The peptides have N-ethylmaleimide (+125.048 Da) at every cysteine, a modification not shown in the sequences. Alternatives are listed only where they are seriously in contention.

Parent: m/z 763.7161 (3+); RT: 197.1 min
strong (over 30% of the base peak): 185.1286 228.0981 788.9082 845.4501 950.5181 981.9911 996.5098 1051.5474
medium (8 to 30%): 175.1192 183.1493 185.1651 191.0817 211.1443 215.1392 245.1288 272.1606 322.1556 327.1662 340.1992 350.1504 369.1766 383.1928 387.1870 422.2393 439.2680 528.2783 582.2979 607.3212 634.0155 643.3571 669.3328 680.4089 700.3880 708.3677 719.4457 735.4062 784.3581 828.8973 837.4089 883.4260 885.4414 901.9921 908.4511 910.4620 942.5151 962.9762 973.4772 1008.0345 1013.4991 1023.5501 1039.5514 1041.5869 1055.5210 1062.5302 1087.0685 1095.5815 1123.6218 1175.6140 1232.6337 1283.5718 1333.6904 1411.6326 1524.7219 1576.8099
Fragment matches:
- 422.2393: y(3) +FQK
- 607.3212: y(5) +GQ
- 708.3677: y(6) +T
- 837.4089: y(7) +E
- 908.4511: y(8) +A
- 1055.5210: y(9) +F
- 1283.5718: y(10) +C
- 1411.6326: y(11) +Q
- 1524.7219: y(12) +I
- 981.9911: y(16)²⁺
- 228.0981: b(2) +(+42.01)-AN
- 327.1662: b(3) +V
- 973.4772: y(16)-NH3²⁺
- 340.1992: internal PNK
- 439.2680: internal VPNK
- 680.4089: internal PNKVIQ
Peptide call: (+42.01)-ANVPNKVIQCFAETGQFQK, fairly confident
PTMs: acetylation on the N-terminus | Molecular formula: C102H157N27O31S | Calculated monoisotopic mass: 2288.1260 Da | Intensity explained: 25% | Cleavages seen: 11 of 18 | From protein: Clathrin heavy chain (Chc, P29742) | Species: Drosophila melanogaster | Neutral mass: 2288.126 Da

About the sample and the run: The sample material stems from Drosophila melanogaster. Conditions of this sample: strain: S2R+; material: cells; genotype: control knockdown (lacZ dsRNA). Protease: trypsin. Precursors were fragmented using HCD; instrument: Q Exactive Plus.